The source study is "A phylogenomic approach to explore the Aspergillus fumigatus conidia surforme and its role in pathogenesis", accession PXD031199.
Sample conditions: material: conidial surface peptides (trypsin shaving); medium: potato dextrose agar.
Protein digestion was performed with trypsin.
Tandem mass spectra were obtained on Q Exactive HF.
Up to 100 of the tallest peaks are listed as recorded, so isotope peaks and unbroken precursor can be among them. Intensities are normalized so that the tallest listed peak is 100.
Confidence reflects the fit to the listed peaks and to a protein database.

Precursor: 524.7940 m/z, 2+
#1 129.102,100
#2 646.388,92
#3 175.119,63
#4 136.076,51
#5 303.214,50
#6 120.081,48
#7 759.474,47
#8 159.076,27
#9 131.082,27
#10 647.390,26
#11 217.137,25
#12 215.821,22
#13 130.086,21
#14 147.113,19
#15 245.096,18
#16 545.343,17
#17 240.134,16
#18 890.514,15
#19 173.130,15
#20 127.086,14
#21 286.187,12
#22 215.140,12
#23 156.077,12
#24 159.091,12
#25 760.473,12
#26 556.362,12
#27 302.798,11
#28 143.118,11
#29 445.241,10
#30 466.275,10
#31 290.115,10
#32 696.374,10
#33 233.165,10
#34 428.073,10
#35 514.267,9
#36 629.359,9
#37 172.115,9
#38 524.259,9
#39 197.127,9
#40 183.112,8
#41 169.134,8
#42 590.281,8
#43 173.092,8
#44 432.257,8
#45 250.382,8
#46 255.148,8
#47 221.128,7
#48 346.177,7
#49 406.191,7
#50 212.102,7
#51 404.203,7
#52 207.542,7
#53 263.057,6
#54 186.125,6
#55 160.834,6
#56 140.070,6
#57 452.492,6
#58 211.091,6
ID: SAMITIEKR - 0.99
PTMs: none | Formula: C44H81N13O14S | Calculated monoisotopic mass: 1047.5747 Da | Precursor mass error: -1.2 ppm | Share of listed intensity explained: 40% | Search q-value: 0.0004
Peak annotations: 175.119: y1, 303.214: y2, 432.257: y3, 545.343: y4, 646.388: y5, 759.474: y6, 890.514: y7, 159.076: b2, 290.115: b3, 286.187: y2-NH3, 629.359: y5-NH3, 131.082: a2, 346.177: internal MIT, 647.390: y5 M+1, 760.473: y6 M+1